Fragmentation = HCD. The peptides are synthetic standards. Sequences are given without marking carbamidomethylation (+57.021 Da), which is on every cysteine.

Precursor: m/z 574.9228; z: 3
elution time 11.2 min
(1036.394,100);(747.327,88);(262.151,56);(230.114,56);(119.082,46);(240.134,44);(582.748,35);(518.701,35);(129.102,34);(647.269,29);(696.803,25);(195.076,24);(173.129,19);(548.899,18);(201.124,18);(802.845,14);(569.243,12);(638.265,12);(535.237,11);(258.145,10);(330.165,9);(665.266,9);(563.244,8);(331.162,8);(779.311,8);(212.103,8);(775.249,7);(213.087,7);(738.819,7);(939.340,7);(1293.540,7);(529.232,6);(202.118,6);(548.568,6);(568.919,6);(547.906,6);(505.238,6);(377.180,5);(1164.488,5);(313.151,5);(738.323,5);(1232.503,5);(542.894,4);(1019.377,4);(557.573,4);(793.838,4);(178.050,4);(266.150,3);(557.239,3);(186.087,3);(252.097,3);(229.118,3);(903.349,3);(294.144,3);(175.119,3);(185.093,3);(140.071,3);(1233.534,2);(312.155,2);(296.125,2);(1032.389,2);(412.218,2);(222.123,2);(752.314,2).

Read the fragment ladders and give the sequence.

For precursor m/z 574.9228 and charge 3+: neutral mass 1721.747 Da.

y series read C-terminus first; origin at water plus a proton (19.018):
y1 175.119: +156.101 = R
y2 262.151: +87.032 = S
y3 377.180: +115.029 = D
y4 505.238: +128.058 = Q
y5 665.266: +160.028 = C(+57.02)
y6 779.311: +114.045 = N
y7 939.340: +160.029 = C(+57.02)
y8 1036.394: +97.054 = P
y9 1164.488: +128.094 = K
y10 1293.540: +129.052 = E
From the last y ion up to MH+: 429.21 = a gap, not read here

b series, read from the N-terminus, beginning at a proton (1.007):
b2 230.114: +229.107 = a gap that may be Q + T (this step gives no order)
b3 331.162: +101.048 = T

Given the precursor mass, the b ion at 331.162 and the y ion at 1293.540 break bonds that are 99.06 apart: V

Combined: (229.107 Da)TVEKPCNCQDSR. These steps give only the mass of each gap.

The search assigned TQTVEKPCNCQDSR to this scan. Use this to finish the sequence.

229.107: TQ, 229.106 by calculation
Peptide mass: 1721.746 Da (calculated).

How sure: 0.99
Peak identities: 173.129 (internal TV-CO), 175.119 (y1), 201.124 (internal TV), 202.118 (a2), 212.103 (b2-H2O), 213.087 (b2-NH3), 229.118 (internal VE), 230.114 (b2), 240.134 (internal EK-H2O), 258.145 (internal EK), 262.151 (y2), 312.155 (internal TVE-H2O), 313.151 (b3-H2O), 330.165 (internal TVE), 331.162 (b3), 377.180 (y3), 412.218 (b4-H2O), 505.238 (y4), 518.701 (y8²⁺), 568.919 (precursor-H2O³⁺), 569.243 (precursor-NH3³⁺), 582.748 (y9²⁺), 638.265 (y10-H2O²⁺), 647.269 (y10²⁺), 665.266 (y5), 696.803 (y11²⁺), 738.323 (y12-H2O²⁺), 738.819 (y12-NH3²⁺), 747.327 (y12²⁺), 775.249 (internal PCNCQD), 779.311 (y6), 802.845 (y13-NH3²⁺), 939.340 (y7), 1019.377 (y8-NH3), 1036.394 (y8), 1164.488 (y9), 1293.540 (y10)